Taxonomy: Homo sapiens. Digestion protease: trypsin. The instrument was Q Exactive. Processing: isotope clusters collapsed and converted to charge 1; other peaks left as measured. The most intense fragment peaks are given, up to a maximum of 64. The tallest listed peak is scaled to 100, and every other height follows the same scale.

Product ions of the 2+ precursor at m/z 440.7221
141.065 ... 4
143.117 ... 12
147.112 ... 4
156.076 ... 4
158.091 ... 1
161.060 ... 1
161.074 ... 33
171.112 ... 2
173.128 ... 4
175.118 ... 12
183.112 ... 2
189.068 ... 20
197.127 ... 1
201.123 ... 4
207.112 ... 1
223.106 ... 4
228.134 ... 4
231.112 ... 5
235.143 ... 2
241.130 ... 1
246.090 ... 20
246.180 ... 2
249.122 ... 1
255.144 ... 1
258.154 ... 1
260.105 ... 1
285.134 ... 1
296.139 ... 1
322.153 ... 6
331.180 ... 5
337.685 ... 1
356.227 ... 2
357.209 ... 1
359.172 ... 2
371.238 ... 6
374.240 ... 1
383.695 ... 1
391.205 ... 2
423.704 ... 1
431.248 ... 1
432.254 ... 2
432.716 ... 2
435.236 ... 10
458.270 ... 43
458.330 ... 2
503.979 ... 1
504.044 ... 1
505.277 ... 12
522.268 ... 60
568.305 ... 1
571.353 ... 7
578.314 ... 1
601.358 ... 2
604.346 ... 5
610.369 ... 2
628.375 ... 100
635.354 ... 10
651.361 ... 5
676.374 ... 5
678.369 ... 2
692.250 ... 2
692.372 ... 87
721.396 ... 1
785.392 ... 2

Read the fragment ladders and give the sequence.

Precursor m/z 440.7221, charge 2+, neutral mass 879.430 Da.

y ions: C-terminus first, starting mass water plus a proton (19.018):
y1 175.118: +156.100 = R
y2 322.153: +147.035 = M(+15.99)
y3 435.236: +113.083 = L/I
y4 522.268: +87.032 = S
y5 635.354: +113.086 = L/I
y6 692.372: +57.018 = G
From the end of the y ladder to the whole peptide (MH+): 188.06 = perhaps G + M, or S + T (order unknown)

b series, read from the N-terminus, beginning at a proton (1.007):
b2 189.068: +188.061 = perhaps G + M, or S + T (order unknown)
b3 246.090: +57.022 = G
b4 359.172: +113.082 = L/I

Partial sequence: <188.061>GLSLM[Oxidation]R. L is written for L/I.

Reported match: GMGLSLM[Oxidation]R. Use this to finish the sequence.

GM accounts for the 188.061 gap (calc. 188.062).
Whole peptide: calculated 879.431 Da, measured 879.430.

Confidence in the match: 99%
Peak annotations: 143.117: int(GL-CO) | 158.091: y1-NH3 | 161.074: a2 | 171.112: int(GL) | 173.128: int(LS-CO) | 175.118: y1 | 183.112: int(LS-H2O) | 189.068: b2 | 201.123: int(LS) | 246.090: b3 | 258.154: y2-CH4SO | 322.153: y2 | 331.180: a4 | 337.685: y6-H2O++ | 359.172: b4 | 371.238: y3-CH4SO | 435.236: y3 | 458.270: y4-CH4SO | 522.268: y4 | 571.353: y5-CH4SO | 628.375: y6-CH4SO | 635.354: y5 | 692.372: y6